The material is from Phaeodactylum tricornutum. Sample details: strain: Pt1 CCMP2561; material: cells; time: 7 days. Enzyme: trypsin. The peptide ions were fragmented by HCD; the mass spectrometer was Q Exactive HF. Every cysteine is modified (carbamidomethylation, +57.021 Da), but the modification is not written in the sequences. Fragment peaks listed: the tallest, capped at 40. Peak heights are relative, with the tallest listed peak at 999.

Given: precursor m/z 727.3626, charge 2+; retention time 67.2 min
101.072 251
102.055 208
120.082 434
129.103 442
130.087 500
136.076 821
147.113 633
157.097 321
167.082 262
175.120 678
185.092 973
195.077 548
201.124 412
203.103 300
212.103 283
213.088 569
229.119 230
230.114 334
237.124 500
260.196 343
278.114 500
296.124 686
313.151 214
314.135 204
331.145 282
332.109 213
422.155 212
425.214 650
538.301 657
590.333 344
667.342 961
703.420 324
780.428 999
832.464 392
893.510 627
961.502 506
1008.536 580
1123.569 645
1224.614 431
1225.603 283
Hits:
1) GATTDDLLEISYR (99%)
Chemical formula: C62H100N16O24
Precursor mass error: +0.7 ppm
Cleavages seen: 9 of 12
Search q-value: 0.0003
From protein: peptidylprolyl isomerase (PTTT1_LOCUS3562, A0A8J9RYM0)
Neutral mass: 1452.711 Da
Residues the ladder does not order: G1-T3, S11-Y12
What each peak is: a2 = 101.072 | immonium E = 102.055 | immonium Y = 136.076 | y1 = 175.120 | internal TT-H2O = 185.092 | internal IS = 201.124 | internal TT = 203.103 | b3-H2O = 212.103 | internal DL = 229.119 | b3 = 230.114 | b4-H2O = 313.151 | internal TDD = 332.109 | y3 = 425.214 | y4 = 538.301 | y5 = 667.342 | y6 = 780.428 | y7 = 893.510 | y8 = 1008.536 | y9 = 1123.569 | y10 = 1224.614